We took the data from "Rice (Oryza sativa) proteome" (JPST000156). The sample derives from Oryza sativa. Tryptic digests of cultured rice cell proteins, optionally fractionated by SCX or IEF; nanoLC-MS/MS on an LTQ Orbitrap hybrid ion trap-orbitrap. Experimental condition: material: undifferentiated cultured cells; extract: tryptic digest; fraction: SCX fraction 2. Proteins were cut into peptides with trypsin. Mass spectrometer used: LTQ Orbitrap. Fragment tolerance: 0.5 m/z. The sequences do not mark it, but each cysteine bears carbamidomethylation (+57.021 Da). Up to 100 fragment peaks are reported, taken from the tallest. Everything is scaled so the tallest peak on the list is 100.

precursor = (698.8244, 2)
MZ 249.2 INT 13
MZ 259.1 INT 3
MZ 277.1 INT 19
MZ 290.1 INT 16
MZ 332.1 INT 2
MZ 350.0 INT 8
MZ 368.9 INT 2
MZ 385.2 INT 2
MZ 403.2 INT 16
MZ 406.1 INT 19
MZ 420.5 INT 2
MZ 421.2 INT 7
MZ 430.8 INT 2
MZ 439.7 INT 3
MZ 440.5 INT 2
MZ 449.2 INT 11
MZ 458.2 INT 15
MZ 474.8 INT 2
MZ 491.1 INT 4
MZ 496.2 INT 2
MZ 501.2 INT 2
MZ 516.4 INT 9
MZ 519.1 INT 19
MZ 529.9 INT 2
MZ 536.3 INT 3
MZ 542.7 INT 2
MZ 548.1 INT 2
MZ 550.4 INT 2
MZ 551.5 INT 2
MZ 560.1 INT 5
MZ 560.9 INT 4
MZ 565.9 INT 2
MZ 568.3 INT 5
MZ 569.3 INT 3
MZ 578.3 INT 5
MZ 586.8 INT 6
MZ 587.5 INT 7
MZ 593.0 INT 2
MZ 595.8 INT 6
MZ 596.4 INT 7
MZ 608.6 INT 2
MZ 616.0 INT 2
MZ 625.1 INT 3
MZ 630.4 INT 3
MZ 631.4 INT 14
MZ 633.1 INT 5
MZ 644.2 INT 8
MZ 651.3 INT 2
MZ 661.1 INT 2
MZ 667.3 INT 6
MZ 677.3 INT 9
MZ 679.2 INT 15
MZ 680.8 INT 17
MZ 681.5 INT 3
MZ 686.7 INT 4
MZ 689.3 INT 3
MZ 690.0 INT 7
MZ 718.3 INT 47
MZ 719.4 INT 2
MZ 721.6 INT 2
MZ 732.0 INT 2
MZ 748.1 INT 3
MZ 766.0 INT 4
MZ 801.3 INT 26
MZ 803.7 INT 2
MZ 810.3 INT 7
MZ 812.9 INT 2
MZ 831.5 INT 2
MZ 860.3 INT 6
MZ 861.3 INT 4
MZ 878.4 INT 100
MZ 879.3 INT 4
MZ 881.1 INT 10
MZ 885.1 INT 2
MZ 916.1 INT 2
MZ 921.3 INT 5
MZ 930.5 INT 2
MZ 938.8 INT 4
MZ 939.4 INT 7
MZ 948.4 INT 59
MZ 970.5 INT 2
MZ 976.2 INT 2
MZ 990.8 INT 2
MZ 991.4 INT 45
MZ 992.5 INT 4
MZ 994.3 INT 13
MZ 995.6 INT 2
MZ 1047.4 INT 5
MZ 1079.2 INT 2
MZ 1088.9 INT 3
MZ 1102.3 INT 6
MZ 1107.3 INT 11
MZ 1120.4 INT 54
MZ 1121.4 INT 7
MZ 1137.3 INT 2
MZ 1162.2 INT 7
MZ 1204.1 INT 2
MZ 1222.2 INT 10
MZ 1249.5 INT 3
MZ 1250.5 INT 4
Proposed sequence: FEELCSDLIDR
Certainty: uncertain, 50%
Lower-ranked matches: FEELCSDLLDR, uncertain, 50%
Measured neutral mass: 1395.634 Da
Peak labels under the best match:
a2+: 249.2
b2-H2O+: 259.1
b2+: 277.1
y2+: 290.1
y3-H2O+: 385.2
y3+: 403.2
b3+: 406.1
a4+: 491.1
b4-H2O+: 501.2
y4+: 516.4
b4+: 519.1
y5+: 631.4
b5+: 679.2
y6+: 718.3
y6+ isotope: 719.4
y7-H2O+: 860.3
y7+: 878.4
y7+ isotope: 879.3
b7+: 881.1
y8+: 991.4
y8+ isotope: 992.5
b8+: 994.3
b9+: 1107.3
y9+: 1120.4
y9+ isotope: 1121.4
b10+: 1222.2
y10+: 1249.5